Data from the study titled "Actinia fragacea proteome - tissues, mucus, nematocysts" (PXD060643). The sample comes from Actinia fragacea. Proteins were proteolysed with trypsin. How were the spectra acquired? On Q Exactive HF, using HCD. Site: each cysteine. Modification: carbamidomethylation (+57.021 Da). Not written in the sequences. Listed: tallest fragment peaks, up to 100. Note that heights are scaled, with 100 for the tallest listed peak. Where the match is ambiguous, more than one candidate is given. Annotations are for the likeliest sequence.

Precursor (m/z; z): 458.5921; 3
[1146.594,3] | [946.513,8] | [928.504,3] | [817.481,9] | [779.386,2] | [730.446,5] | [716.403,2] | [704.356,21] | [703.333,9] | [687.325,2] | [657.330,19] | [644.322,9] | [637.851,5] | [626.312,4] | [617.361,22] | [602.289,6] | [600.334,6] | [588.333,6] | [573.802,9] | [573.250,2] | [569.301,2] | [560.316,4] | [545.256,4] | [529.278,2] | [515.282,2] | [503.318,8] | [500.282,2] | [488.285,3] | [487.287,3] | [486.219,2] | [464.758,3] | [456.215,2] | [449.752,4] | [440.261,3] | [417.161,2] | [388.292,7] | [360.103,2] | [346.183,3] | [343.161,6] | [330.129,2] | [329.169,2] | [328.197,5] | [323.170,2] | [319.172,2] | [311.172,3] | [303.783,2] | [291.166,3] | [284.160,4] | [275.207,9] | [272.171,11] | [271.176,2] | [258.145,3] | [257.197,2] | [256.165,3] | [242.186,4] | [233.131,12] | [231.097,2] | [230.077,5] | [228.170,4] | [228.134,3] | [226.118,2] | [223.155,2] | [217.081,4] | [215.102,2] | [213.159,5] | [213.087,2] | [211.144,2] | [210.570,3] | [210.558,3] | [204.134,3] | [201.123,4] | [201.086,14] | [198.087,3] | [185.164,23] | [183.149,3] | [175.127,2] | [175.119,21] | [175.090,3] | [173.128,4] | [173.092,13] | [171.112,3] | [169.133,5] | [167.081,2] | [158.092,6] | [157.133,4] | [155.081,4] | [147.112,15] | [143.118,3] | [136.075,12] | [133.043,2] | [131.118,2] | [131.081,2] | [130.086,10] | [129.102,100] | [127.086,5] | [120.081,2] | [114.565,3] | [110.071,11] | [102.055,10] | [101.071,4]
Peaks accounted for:
129.102: y1-H2O
617.361: y5
147.112: y1
130.086: y1-NH3
102.055: immonium E
573.802: y10(2+)
817.481: y7
275.207: y2
644.322: b6
503.318: y4
946.513: y8
388.292: y3
600.334: y5-NH3
343.161: LND internal
730.446: y6
637.851: y11(2+)
626.312: b6-H2O
228.170: b2
1146.594: y10
464.758: y8-H2O(2+)
928.504: y8-H2O
417.161: AEES internal
529.278: y9-H2O(2+)
257.197: y2-H2O
330.129: AEE internal
211.144: b2-NH3
Assignment: VKAEESLNDLKK
Probability correct: 99%
Molecular formula: C59H104N16O21
Theoretical neutral mass: 1372.7562 Da
Cleavages seen: 10 of 11
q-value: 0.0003
From protein: Major antigen-like (LOC116302483, A0A6P8IMP2)
Observed mass: 1372.754 Da
Order taken from the database: A3-E4